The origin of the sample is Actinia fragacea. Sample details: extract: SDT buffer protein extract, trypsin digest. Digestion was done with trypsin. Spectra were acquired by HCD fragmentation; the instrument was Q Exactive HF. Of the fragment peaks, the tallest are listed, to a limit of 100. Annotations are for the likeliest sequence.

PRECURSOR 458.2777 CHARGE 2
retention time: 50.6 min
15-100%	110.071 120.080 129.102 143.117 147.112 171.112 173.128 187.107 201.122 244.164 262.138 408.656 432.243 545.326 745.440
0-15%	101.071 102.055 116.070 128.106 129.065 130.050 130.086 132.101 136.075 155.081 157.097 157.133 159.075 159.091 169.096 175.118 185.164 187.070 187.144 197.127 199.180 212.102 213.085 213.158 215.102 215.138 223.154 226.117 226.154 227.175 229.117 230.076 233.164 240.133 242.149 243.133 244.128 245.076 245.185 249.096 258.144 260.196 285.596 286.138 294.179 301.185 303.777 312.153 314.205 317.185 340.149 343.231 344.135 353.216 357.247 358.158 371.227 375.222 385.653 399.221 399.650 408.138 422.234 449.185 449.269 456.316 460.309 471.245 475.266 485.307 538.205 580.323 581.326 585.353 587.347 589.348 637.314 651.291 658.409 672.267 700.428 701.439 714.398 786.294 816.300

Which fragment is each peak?
y1 +K (147.112) | y2 +D (262.138) | y3 +L (375.222) | y4 +G (432.243) | y5 +L (545.326) | y6 +L (658.409) | y7 +S (745.440) | b2 +GI (171.112) | b3 +S (258.144) | b4 +L (371.227) | y1-H2O (129.102) | y1-NH3 (130.086) | y2-H2O (244.128) | b3-H2O (240.133) | b4-H2O (353.216) | a2 (143.117) | a4 (343.231) | precursor-H2O^2 (449.269) | internal-GLD (286.138) | internal-ISL (314.205) | internal-LGLD (399.221)

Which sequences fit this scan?
GISLLGLDK (99%)

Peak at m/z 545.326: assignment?
Identity of m/z 545.326: y5 - the last 5 residues (LGLDK), charge 1+.